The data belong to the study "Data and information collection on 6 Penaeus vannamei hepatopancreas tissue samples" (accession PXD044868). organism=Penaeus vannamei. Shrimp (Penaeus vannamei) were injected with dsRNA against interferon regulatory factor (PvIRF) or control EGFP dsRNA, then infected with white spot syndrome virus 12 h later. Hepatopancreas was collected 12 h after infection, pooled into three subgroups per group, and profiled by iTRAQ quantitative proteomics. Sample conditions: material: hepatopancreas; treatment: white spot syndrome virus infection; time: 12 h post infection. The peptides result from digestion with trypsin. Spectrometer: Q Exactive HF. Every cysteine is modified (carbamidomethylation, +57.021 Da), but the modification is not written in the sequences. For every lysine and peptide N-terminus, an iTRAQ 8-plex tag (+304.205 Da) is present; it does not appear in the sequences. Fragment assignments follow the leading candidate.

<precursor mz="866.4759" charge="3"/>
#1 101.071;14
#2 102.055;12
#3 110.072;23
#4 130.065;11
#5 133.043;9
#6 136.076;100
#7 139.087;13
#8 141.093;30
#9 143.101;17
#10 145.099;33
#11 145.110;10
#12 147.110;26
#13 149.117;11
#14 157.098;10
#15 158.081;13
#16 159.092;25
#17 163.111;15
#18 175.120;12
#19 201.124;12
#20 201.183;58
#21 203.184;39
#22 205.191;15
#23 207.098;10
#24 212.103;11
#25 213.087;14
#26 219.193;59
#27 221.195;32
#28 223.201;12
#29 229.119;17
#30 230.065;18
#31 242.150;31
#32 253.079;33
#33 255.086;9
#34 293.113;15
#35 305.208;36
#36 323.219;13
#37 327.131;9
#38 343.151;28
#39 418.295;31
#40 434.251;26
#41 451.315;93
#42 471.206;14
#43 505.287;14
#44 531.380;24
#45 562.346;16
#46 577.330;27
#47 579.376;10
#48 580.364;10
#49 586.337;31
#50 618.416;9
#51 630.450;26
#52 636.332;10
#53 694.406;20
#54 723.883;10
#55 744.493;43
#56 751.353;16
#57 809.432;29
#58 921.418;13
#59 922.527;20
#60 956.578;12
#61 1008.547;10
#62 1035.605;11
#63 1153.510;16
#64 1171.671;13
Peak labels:
451.315,y1
580.364,y2
694.406,y3
809.432,y4
922.527,y5
1035.605,y6
418.295,b1
531.380,b2
630.450,b3
744.493,b4
956.578,b6
1171.671,b8
562.346,y2-H2O
327.131,NPD internal
102.055,imm. E
136.076,imm. Y
Putative peptide: LIVNPDNTYEVLIDNEK (confidence 0.99)
Modified residues: only the fixed ones
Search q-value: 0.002
Observed mass: 2596.406 Da
Cleavage: one end was not made by the enzyme
Order not fixed by the main ion series: P5-D6, N7-T8, Y9-V11